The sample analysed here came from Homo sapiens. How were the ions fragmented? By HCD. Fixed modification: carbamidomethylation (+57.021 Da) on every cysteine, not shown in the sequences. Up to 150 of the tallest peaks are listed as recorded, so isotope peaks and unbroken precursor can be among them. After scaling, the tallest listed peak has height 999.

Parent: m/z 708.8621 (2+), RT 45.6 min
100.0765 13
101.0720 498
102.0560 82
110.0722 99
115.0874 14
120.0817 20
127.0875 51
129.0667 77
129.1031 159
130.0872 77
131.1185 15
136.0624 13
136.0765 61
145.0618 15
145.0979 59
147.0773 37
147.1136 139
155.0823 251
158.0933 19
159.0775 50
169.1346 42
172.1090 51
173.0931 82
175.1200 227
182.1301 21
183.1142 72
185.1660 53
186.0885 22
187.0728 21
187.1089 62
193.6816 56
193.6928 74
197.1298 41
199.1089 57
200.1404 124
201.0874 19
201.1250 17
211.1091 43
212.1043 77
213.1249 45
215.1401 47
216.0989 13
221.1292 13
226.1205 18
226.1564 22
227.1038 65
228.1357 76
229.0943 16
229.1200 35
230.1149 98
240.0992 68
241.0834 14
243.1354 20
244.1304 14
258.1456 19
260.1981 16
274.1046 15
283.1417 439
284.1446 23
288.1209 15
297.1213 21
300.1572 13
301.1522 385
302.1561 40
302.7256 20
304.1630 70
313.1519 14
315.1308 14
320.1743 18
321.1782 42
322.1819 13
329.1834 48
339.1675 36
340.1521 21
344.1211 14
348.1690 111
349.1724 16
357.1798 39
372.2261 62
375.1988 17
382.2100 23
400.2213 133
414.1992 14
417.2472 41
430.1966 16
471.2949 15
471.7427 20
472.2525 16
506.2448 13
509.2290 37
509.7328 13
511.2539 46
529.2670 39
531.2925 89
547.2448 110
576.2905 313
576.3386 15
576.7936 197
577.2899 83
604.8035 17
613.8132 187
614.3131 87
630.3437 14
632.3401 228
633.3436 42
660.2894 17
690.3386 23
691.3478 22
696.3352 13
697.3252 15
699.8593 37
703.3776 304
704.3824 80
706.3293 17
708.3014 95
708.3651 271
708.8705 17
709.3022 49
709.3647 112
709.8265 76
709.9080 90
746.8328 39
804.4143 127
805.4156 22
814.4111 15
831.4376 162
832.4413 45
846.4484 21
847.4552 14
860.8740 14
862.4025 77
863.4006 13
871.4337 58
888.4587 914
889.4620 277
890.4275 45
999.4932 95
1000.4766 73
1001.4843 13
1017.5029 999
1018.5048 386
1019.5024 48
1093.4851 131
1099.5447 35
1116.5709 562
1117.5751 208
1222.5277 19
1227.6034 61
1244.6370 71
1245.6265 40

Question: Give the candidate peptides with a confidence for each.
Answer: ATQVEGQATNLQ(deam)R
Assignment confidence: confident

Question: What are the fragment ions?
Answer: Q immonium = 101.07 | E immonium = 102.06 | a2 = 145.10 | b2-H2O = 155.08 | y1-NH3 = 158.09 | int(EG-CO) = 159.08 | b2 = 173.09 | y1 = 175.12 | int(GQ) = 186.09 | int(EG) = 187.07 | int(QV-CO) = 200.14 | int(VE-CO) = 201.13 | int(VE-H2O) = 211.11 | int(TQ-H2O) = 212.10 | int(LQ(deam)-CO) = 215.14 | int(TN) = 216.10 | int(QV) = 228.14 | int(VE) = 229.12 | int(TQ) = 230.11 | int(LQ(deam)) = 243.14 | b3-H2O = 283.14 | b3-H2O M+1 = 284.14 | int(EGQ-H2O) = 297.12 | b3 = 301.15 | b3 M+1 = 302.16 | y2 = 304.16 | int(EGQ) = 315.13 | int(TQV) = 329.18 | int(QVE-H2O) = 339.17 | int(QVE) = 357.18 | a4 = 372.23 | b4-H2O = 382.21 | b4 = 400.22 | int(QVEG) = 414.20 | y3 = 417.25 | b5-H2O = 511.25 | b5 = 529.27 | y4 = 531.29 | y11-H2O(2+) = 613.81 | y11-H2O(2+) M+1 = 614.31 | y5 = 632.34 | y5 M+1 = 633.34 | b7-H2O = 696.34 | b7-NH3 = 697.33 | prec-H2O(2+) = 699.86 | y6 = 703.38 | y6 M+1 = 704.38 | y7-NH3 = 814.41 | y7 = 831.44 | y7 M+1 = 832.44 | y8-NH3 = 871.43 | y8 = 888.46 | y8 M+1 = 889.46 | y9-H2O = 999.49 | b10 = 1000.48 | b10 M+1 = 1001.48 | y9 = 1017.50 | y9 M+1 = 1018.50 | y9 M+2 = 1019.50 | y10-NH3 = 1099.54 | y10 = 1116.57 | y10 M+1 = 1117.58 | y11-NH3 = 1227.60 | y11 = 1244.64

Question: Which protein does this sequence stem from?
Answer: Junction plakoglobin (JUP, P14923), residues 103 to 115.

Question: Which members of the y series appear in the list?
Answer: y1, y2, y3, y4, y5, y6, y7, y8, y9, y10 and y11.